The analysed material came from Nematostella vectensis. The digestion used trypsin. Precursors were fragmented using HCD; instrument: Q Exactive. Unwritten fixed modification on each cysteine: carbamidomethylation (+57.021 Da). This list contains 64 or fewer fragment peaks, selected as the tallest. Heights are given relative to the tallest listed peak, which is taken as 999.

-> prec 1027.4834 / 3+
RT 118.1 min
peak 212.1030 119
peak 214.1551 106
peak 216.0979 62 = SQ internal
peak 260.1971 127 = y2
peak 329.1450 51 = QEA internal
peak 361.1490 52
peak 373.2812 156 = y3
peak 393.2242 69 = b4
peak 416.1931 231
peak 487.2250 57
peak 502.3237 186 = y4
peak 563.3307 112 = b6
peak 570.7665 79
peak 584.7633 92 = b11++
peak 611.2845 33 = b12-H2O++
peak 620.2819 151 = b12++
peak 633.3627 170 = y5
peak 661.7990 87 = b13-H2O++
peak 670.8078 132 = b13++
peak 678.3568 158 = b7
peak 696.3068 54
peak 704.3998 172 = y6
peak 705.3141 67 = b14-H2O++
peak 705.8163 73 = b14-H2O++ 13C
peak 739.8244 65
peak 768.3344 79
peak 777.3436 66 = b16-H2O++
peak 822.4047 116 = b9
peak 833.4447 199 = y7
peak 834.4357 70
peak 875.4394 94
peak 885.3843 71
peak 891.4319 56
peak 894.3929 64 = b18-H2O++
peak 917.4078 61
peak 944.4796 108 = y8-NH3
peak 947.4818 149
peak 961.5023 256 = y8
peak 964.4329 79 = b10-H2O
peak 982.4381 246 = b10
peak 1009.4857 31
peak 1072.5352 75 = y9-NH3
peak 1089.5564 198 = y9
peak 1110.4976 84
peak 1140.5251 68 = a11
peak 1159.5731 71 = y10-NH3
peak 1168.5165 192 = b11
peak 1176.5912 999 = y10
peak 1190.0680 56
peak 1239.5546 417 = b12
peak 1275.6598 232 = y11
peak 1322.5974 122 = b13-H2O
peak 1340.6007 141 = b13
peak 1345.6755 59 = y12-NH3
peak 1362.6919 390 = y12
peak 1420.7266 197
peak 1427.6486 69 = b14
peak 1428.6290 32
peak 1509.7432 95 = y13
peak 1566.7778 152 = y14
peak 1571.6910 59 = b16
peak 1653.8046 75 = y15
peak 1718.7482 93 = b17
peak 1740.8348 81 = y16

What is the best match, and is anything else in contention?
AAIHGLDGSCWATSSGFSVSQQEAMELLK
Conf.: 99%

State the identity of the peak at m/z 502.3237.
m/z 502.3237 = y4; the last 4 residues (ELLK), charge 1+.